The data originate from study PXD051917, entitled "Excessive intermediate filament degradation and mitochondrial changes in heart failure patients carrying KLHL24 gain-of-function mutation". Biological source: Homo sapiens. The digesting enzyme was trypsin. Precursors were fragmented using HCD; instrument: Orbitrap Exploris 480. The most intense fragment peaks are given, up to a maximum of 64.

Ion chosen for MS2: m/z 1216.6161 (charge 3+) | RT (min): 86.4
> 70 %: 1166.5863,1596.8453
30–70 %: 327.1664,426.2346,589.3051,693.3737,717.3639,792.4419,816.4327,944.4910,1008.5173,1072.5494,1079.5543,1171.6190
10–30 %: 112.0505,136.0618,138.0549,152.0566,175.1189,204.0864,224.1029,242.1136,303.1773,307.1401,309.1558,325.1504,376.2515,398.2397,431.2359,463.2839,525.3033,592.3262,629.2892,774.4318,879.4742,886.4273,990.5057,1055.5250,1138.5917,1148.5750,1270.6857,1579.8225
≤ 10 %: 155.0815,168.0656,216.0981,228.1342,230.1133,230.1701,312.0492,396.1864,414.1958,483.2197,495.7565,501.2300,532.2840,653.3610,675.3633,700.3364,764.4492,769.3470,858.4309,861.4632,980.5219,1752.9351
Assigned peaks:
m/z 175.12: y1+
m/z 303.18: y2+
m/z 431.24: y3+
m/z 532.28: y4+
m/z 589.31: y5+
m/z 717.36: y6+
m/z 816.43: y7+
m/z 944.49: y8+
m/z 1072.55: y9+
m/z 1171.62: y10+
m/z 1270.69: y11+
m/z 1596.85: y14+
m/z 1752.94: y16+
m/z 376.25: b1+
m/z 463.28: b2+
m/z 592.33: b3+
m/z 693.37: b4+
m/z 792.44: b5+
m/z 879.47: b6+
m/z 1008.52: b7+
m/z 1079.55: b8+
m/z 1166.59: b9+
m/z 700.34: y6-NH3+
m/z 1055.53: y9-NH3+
m/z 1579.82: y14-NH3+
m/z 675.36: b4-H2O+
m/z 774.43: b5-H2O+
m/z 861.46: b6-H2O+
m/z 990.51: b7-H2O+
m/z 1148.58: b9-H2O+
m/z 764.45: a5+
m/z 980.52: a7+
m/z 1138.59: a9+
m/z 155.08: int. PG
m/z 216.10: int. SQ
m/z 224.10: int. SPG-H2O
m/z 228.13: int. QV
m/z 230.11: int. QT
m/z 242.11: int. SPG
m/z 309.16: int. PTQ-H2O
m/z 327.17: int. PTQ
m/z 414.20: int. PGSTA
m/z 426.23: int. VPTQ
m/z 501.23: int. PGSTAS
m/z 525.30: int. PTQVV
m/z 653.36: int. PTQVVQ
Best candidate: [TMTpro]-ASETVSEASPGSTASQTGVPTQVVQQVQGTQQR
Estimated confidence: 99%
Not ruled out: nothing close
PTMs: a TMTpro tag on the N-terminus
Error: -2.6 ppm
Matched intensity: 84%
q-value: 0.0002
Protein match: MHC class II regulatory factor RFX1 (RFX1, P22670)
Residues: 112-144
Measured neutral mass: 3646.826 Da
Residues the ladder does not order: P10-T17, G18-V19, P20-Q22